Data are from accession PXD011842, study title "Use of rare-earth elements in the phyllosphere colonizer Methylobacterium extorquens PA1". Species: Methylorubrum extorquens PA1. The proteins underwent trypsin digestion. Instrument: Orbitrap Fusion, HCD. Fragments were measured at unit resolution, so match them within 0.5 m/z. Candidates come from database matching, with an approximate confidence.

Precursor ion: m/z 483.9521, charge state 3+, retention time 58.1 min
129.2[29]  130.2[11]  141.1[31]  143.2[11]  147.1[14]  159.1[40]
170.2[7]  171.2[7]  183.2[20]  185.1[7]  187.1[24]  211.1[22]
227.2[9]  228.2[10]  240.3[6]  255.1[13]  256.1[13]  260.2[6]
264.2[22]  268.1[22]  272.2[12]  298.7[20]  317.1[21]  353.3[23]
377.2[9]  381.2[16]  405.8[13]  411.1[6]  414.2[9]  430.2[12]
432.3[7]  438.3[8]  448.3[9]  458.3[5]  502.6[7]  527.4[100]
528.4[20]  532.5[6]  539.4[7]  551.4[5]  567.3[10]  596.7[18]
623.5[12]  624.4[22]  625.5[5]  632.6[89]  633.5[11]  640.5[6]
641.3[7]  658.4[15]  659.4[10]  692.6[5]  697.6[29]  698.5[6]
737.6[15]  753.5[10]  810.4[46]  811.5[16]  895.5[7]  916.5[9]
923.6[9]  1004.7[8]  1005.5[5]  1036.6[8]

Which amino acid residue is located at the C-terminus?
The residue is lysine (K).

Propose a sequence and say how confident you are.
GEARPLEGLPLGIK
Probability correct: 0.99
Close rivals: none in contention

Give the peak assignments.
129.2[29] [n/a]  130.2[11] [n/a]  141.1[31] [n/a]  143.2[11] [n/a]  147.1[14] [y1]  159.1[40] [a2 or y3++]
170.2[7] [n/a]  171.2[7] [n/a]  183.2[20] [n/a]  185.1[7] [n/a]  187.1[24] [b2]  211.1[22] [n/a]
227.2[9] [n/a]  228.2[10] [n/a]  240.3[6] [n/a]  255.1[13] [n/a]  256.1[13] [b5++]  260.2[6] [y2]
264.2[22] [y5++]  268.1[22] [n/a]  272.2[12] [n/a]  298.7[20] [n/a]  317.1[21] [y3]  353.3[23] [n/a]
377.2[9] [b7++]  381.2[16] [n/a]  405.8[13] [b8++]  411.1[6] [n/a]  414.2[9] [b4]  430.2[12] [y4]
432.3[7] [n/a]  438.3[8] [n/a]  448.3[9] [n/a]  458.3[5] [n/a]  502.6[7] [n/a]  527.4[100] [y5]
528.4[20] [y5 13C]  532.5[6] [n/a]  539.4[7] [n/a]  551.4[5] [n/a]  567.3[10] [b11++]  596.7[18] [n/a]
623.5[12] [y12-H2O++ or y6-NH3]  624.4[22] [b6]  625.5[5] [b6 13C]  632.6[89] [y12++]  633.5[11] [n/a]  640.5[6] [y6]
641.3[7] [n/a]  658.4[15] [n/a]  659.4[10] [n/a]  692.6[5] [n/a]  697.6[29] [n/a]  698.5[6] [n/a]
737.6[15] [n/a]  753.5[10] [b7]  810.4[46] [b8]  811.5[16] [b8 13C]  895.5[7] [n/a]  916.5[9] [n/a]
923.6[9] [b9]  1004.7[8] [n/a]  1005.5[5] [n/a]  1036.6[8] [y10]

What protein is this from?
Glutamyl-tRNA(Gln) amidotransferase subunit A (gatA, A9W748), residues 65 to 78.

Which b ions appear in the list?
b2, b4, b5, b6, b7, b8, b9 and b11.